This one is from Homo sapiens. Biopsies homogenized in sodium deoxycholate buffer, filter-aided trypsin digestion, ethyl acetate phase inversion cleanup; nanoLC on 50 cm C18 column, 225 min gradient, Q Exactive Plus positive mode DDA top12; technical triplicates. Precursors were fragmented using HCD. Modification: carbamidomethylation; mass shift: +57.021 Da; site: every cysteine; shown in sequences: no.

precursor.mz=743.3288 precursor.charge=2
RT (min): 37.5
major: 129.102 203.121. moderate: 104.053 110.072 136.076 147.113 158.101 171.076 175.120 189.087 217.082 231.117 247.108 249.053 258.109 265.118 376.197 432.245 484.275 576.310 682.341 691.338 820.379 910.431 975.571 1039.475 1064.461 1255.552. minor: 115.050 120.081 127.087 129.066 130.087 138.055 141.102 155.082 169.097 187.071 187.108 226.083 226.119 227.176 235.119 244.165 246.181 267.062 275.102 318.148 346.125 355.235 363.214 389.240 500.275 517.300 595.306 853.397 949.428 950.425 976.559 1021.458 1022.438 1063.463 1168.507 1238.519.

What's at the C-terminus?
K (lysine).

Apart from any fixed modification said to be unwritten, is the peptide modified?
No modification to report.

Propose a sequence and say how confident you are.
MVSEEGGNSYGEVK (firm)

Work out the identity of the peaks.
{"147.11": "y1+", "246.18": "y2+", "432.25": "y4+", "595.31": "y5+", "682.34": "y6+", "853.40": "y8+", "910.43": "y9+", "1039.48": "y10+", "1168.51": "y11+", "1255.55": "y12+", "231.12": "b2+", "318.15": "b3+", "129.10": "y1-H2O+", "130.09": "y1-NH3+", "1021.46": "y10-H2O+", "1022.44": "y10-NH3+", "1238.52": "y12-NH3+", "203.12": "a2+", "115.05": "int GG", "169.10": "int VS-H2O", "187.07": "int EG", "187.11": "int VS", "189.09": "int SE-CO", "217.08": "int SE", "346.13": "int SEE", "104.05": "imm. M", "136.08": "imm. Y"}

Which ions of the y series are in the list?
y1, y2, y4, y5, y6, y8, y9, y10, y11 and y12.